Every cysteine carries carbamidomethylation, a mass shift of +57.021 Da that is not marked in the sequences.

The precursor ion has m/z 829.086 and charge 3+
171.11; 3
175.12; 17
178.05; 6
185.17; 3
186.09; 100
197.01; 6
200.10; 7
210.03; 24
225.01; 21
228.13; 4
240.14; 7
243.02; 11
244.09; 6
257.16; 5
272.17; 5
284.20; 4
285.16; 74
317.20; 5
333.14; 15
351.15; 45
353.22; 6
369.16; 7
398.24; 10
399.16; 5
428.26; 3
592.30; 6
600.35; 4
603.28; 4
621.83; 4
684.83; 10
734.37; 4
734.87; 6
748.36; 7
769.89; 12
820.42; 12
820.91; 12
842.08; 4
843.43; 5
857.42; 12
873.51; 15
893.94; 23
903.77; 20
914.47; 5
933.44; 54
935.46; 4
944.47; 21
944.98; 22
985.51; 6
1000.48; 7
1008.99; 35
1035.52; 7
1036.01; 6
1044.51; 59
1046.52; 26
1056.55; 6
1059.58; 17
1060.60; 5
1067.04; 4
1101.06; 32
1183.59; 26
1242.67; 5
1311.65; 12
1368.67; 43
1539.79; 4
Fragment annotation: y1 (175.12) | y3 (317.20) | y7 (748.36) | y9 (933.44) | y10 (1046.52) | y11 (1183.59) | y11²⁺ (592.30) | y12 (1311.65) | y13 (1368.67) | y13²⁺ (684.83) | y14²⁺ (734.37) | y15²⁺ (769.89) | y16²⁺ (820.42) | y17²⁺ (893.94) | y18²⁺ (944.47) | y19²⁺ (1008.99) | y20²⁺ (1044.51) | y21²⁺ (1101.06) | b2 (186.09) | b3 (285.16) | b4 (398.24) | y18-H2O²⁺ (935.46) | y19-NH3²⁺ (1000.48) | y20-H2O²⁺ (1035.52) | y20-NH3²⁺ (1036.01) | a3 (257.16) | AV internal (171.11) | AVG internal (228.13) | NE internal (244.09) | VIA internal (284.20) | y14²⁺ M+1 (734.87)
Putative peptide: ANVIAETFTAVGQHIGQSTNEAAR
Estimated probability: 99%
Could also be: none
Theoretical neutral mass: 2484.2357 Da; Backbone bonds with an ion: 17 of 23; Residues whose order the peaks leave open: A1-N2, G16-Q17, S18-E21

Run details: The sample was digested using trypsin. Acquired on Q Exactive.